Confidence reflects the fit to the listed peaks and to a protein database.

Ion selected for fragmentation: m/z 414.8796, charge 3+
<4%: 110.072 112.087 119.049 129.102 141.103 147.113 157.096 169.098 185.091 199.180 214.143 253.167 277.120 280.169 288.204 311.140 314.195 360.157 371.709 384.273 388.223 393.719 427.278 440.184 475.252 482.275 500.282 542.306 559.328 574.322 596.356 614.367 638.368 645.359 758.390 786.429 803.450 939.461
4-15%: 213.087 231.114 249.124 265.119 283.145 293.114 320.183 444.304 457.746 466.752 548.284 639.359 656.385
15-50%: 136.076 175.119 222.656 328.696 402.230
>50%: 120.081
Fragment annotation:
175.119 → y1
444.304 → y3
222.656 → y3++
559.328 → y4
280.169 → y4++
656.385 → y5
328.696 → y5++
803.450 → y6
402.230 → y6++
466.752 → y7++
548.284 → y8++
311.140 → b2
440.184 → b3
314.195 → y2-NH3
427.278 → y3-NH3
214.143 → y3-NH3++
542.306 → y4-NH3
638.368 → y5-H2O
639.359 → y5-NH3
320.183 → y5-NH3++
786.429 → y6-NH3
393.719 → y6-NH3++
457.746 → y7-H2O++
283.145 → a2
185.091 → int. PD-CO
213.087 → int. PD
249.124 → int. EF-CO
265.119 → int. YE-CO
277.120 → int. EF
293.114 → int. YE
360.157 → int. FPD
482.275 → int. PDIR
112.087 → immonium R-NH3
120.081 → immonium F
136.076 → immonium Y
Peptide call: FYEFPDIRR, probability 99%
Modifications: none
Elemental formula: C59H83N15O15
Calculated mass: 1241.6193 Da
Error: -1.9 ppm
Bond coverage: 7 of 8
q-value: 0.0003
Stretches of unproven order: I7-R8

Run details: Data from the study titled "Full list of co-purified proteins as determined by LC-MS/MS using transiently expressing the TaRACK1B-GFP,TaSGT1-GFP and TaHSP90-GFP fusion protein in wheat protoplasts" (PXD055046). Material from Triticum aestivum was analysed. Experimental condition: material: protoplasts; genotype: transient expression of TaSGT1-GFP; treatment: bait TaSGT1-GFP; time: 16 h after transfection; extract: immunoprecipitation eluate. Proteolysis: trypsin. Peptides were fragmented with HCD.